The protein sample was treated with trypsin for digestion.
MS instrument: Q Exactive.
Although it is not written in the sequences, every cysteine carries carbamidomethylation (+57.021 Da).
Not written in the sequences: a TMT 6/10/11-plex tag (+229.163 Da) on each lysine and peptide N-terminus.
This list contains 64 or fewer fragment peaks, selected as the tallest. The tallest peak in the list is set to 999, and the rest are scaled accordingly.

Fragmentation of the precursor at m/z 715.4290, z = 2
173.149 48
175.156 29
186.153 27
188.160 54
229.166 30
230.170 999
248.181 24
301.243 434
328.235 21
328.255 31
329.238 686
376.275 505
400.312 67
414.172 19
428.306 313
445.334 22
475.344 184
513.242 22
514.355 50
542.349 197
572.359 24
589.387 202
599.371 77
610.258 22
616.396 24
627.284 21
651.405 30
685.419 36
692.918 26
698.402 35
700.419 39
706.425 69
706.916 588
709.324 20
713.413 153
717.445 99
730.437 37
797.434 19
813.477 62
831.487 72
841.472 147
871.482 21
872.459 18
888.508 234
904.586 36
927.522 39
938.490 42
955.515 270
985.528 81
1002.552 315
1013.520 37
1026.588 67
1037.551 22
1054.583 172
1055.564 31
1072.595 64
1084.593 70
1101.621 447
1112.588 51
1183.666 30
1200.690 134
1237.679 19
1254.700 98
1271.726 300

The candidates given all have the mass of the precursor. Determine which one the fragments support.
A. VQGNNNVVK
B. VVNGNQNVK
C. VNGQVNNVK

Option: B; peptide: VVNGNQNVK.

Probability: 0.99
Marked peaks:
230.170  intact tag
301.243  a1
329.238  b1
376.275  y1
400.312  a2
414.172  int(NGNQ)
428.306  b2
475.344  y2
514.355  a3
542.349  b3
572.359  y3-NH3
589.387  y3
599.371  b4
685.419  a5
700.419  y4-NH3
706.425  prec-H2O++
706.916  prec-NH3++
713.413  b5
717.445  y4
813.477  a6
831.487  y5
841.472  b6
871.482  y6-NH3
888.508  y6
927.522  a7
938.490  b7-NH3
955.515  b7
985.528  y7-NH3
1002.552  y7
1026.588  a8
1037.551  b8-NH3
1054.583  b8
1084.593  y8-NH3
1101.621  y8